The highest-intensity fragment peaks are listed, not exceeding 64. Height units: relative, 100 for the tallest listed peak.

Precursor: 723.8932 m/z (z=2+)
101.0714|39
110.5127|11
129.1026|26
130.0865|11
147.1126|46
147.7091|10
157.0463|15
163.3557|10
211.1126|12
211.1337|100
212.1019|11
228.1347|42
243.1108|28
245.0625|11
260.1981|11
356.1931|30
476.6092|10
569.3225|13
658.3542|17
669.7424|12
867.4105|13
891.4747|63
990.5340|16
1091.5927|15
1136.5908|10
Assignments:
m/z 147.1126: y1 +K
m/z 260.1981: y2 +I
m/z 891.4747: y8
m/z 990.5340: y9 +V
m/z 1091.5927: y10 +T
m/z 228.1347: b2 +LN
m/z 356.1931: b3 +Q
m/z 129.1026: y1-H2O
m/z 130.0865: y1-NH3
m/z 658.3542: y12-H2O 2+
m/z 243.1108: internal NQ
m/z 101.0714: immonium Q
Ranking:
* LNQTVSSKEEAIK: 99%
Modifications: none | Elemental formula: C61H107N17O23 | Precursor mass error: -0.5 ppm | Bonds covered: 6 of 12 | Taxon: Bacillus subtilis | Neutral mass: 1445.772 Da

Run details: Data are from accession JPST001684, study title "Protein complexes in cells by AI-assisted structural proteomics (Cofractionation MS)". Derived from Bacillus subtilis subsp. subtilis str. 168. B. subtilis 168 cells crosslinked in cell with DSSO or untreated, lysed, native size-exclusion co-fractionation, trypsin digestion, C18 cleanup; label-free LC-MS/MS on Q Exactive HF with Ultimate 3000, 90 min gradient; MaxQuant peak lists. Conditions of this sample: strain: 168. The peptides result from digestion with trypsin.